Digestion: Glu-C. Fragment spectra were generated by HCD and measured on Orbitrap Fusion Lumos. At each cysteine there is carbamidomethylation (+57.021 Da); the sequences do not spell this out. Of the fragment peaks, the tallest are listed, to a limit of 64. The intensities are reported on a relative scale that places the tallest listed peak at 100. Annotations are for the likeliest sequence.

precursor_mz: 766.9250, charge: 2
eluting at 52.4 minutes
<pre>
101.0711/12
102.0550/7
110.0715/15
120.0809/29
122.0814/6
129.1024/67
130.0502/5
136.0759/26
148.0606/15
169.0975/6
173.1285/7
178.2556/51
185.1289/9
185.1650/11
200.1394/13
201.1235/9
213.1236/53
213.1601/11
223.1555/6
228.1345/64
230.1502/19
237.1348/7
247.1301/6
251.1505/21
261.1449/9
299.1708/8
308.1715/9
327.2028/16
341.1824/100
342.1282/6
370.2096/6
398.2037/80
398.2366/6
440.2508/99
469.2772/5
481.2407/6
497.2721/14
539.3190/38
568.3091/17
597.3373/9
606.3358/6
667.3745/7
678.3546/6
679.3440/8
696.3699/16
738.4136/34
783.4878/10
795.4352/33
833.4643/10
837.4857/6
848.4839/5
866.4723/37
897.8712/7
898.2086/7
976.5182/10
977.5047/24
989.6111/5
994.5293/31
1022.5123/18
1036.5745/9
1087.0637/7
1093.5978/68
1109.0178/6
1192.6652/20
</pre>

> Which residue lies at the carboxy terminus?
Glutamate [E].

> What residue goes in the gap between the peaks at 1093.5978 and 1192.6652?
Gap of 99.0674 observed, consistent with residue mass 99.0684 for valine (V).

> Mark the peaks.
148.0606 (y1 +E), 261.1449 (y2 +L), 398.2037 (y3 +H), 497.2721 (y4 +V), 568.3091 (y5 +A), 696.3699 (y6 +Q), 795.4352 (y7 +V), 866.4723 (y8 +A), 994.5293 (y9 +Q), 1093.5978 (y10 +V), 1192.6652 (y11 +V), 213.1236 (b2 +[Acetyl]-AV), 341.1824 (b3 +Q), 440.2508 (b4 +V), 539.3190 (b5 +V), 667.3745 (b6 +Q), 738.4136 (b7 +A), 837.4857 (b8 +V), 1036.5745 (b10 +QA), 130.0502 (y1-18), 678.3546 (y6-18), 679.3440 (y6-17), 976.5182 (y9-18), 977.5047 (y9-17), 185.1289 (a2), 200.1394 (internal VQ-28), 223.1555 (internal HL-28), 228.1345 (internal VQ), 237.1348 (internal VH), 251.1505 (internal HL), 299.1708 (internal VQA), 308.1715 (internal AVH), 327.2028 (internal VQV), 370.2096 (internal AVQA), 398.2366 (internal VVQA), 101.0711 (imm. Q), 102.0550 (imm. E), 110.0715 (imm. H)

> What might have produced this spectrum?
#1 [Acetyl]-AVQVVQAVQAVHLE | 99%